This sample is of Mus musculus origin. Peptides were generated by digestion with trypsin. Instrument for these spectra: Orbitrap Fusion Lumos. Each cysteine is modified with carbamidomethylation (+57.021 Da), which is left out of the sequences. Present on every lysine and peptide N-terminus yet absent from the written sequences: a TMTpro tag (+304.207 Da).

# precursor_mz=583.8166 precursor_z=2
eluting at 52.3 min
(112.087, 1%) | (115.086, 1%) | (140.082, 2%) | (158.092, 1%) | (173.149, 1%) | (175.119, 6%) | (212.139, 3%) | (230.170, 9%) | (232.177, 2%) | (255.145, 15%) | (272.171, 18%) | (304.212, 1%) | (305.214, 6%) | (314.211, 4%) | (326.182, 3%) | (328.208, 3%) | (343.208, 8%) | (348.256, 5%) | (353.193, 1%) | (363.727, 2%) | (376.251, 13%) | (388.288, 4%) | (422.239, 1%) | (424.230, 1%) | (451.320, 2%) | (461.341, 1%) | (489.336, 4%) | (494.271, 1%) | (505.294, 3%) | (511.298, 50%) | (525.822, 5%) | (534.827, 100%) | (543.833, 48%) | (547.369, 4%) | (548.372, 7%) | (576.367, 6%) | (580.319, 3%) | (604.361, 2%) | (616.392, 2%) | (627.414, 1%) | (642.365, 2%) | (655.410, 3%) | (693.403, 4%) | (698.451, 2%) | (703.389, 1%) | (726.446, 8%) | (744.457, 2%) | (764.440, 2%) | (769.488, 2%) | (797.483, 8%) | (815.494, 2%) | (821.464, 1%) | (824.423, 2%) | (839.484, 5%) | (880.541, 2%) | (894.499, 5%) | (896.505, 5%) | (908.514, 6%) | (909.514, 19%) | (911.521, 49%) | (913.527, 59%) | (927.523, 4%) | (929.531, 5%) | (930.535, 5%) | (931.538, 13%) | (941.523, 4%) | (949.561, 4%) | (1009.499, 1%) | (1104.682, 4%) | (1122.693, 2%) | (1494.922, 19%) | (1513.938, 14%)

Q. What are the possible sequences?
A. ALS[+79.9663]PAAPR
P(correct): 0.99
Other possibilities: -

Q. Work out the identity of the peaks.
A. 175.119 -> y1, 272.171 -> y2, 343.208 -> y3, 511.298 -> y5, 376.251 -> b1, 489.336 -> b2, 824.423 -> b5, 158.092 -> y1-NH3, 255.145 -> y2-NH3, 326.182 -> y3-NH3, 494.271 -> y5-NH3, 580.319 -> y6-H3PO4, 693.403 -> y7-H3PO4, 655.410 -> b4-H3PO4, 726.446 -> b5-H3PO4, 797.483 -> b6-H3PO4, 348.256 -> a1, 461.341 -> a2, 534.827 -> precursor-H3PO4++, 112.087 -> imm R-NH3, 305.214 -> intact tag